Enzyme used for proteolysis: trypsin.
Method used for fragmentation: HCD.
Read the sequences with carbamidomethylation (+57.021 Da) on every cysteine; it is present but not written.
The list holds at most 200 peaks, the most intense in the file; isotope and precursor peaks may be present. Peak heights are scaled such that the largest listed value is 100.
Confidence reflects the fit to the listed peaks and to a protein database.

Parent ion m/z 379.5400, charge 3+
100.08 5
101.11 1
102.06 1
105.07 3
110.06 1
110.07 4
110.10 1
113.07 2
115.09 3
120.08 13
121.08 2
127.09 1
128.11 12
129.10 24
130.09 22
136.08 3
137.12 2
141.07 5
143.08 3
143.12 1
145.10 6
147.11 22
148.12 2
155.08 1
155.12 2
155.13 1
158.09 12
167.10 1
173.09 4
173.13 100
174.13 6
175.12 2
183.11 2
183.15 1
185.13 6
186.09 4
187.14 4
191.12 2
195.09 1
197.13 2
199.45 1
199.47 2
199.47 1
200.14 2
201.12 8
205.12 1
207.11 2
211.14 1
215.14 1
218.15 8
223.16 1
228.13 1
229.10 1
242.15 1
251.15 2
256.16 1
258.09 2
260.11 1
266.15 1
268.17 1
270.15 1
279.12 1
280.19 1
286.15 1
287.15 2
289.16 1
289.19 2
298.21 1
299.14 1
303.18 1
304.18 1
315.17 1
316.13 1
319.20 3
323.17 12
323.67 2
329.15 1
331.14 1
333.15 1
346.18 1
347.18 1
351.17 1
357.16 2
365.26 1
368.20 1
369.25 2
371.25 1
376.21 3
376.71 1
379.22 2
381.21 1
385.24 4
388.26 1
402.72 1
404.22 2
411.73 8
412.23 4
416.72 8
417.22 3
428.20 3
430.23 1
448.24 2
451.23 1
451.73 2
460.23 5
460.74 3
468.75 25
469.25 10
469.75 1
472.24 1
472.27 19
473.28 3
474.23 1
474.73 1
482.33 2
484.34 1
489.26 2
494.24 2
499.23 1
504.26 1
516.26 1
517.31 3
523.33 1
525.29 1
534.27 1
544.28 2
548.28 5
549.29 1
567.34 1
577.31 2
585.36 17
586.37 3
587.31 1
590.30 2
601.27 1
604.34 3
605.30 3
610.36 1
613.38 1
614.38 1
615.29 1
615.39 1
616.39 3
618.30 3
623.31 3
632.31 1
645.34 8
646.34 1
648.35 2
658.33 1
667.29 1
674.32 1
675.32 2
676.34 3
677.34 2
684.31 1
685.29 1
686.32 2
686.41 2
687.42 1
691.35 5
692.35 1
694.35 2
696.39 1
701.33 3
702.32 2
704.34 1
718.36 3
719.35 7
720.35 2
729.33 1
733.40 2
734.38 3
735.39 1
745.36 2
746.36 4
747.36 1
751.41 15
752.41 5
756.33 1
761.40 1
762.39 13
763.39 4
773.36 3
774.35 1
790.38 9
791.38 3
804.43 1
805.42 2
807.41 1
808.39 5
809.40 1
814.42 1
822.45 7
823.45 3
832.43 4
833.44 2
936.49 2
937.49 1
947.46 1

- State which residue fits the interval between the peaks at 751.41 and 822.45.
  Spacing 71.04 -> alanine (A), residue mass 71.04.

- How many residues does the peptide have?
  Number of residues: 10.

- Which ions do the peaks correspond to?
  147.11 y1, 218.15 y2, 319.20 y3, 448.24 y4, 604.34 y5, 751.41 y6, 376.21 y6^2, 822.45 y7, 411.73 y7^2, 936.49 y8, 468.75 y8^2, 525.29 y9^2, 201.12 b2, 315.17 b3, 460.23 b8^2, 129.10 y1-18, 130.09 y1-17, 200.14 y2-18, 430.23 y4-18, 733.40 y6-18, 734.38 y6-17, 804.43 y7-18, 805.42 y7-17, 402.72 y7-18^2, 183.11 b2-18, 368.20 b4-18, 451.23 b8-18^2, 451.73 b8-17^2, 173.13 a2, 145.10 int(TA-28), 155.08 int(TA-18), 158.09 int(NA-28), 173.09 int(TA), 186.09 int(NA), 228.13 int(IN), 286.15 int(RE), 304.18 int(FR), 333.15 int(NAF), 489.26 int(NAFR), 504.26 int(AFRE), 534.27 int(FRET), 101.11 immonium K, 102.06 immonium E, 120.08 immonium F, 121.08 immonium F+i, 148.12 y1+i, 174.13 a2+i, 376.71 y6^2+i, 412.23 y7^2+i, 460.74 b8^2+i, 469.25 y8^2+i, 469.75 y8^2+2i, 735.39 y6-17+i, 752.41 y6+i, 823.45 y7+i, 937.49 y8+i

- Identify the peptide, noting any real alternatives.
  SINAFRETAK (99%)

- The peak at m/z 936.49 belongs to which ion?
  It is y8 at m/z 936.49: the last 8 residues (NAFRETAK), charge 1+.

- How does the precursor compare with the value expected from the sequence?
  Calculated m/z: 379.5401; error: -0.4 ppm.

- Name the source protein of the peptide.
  Proliferation marker protein Ki-67 (MKI67, P46013), residues 1430 to 1439.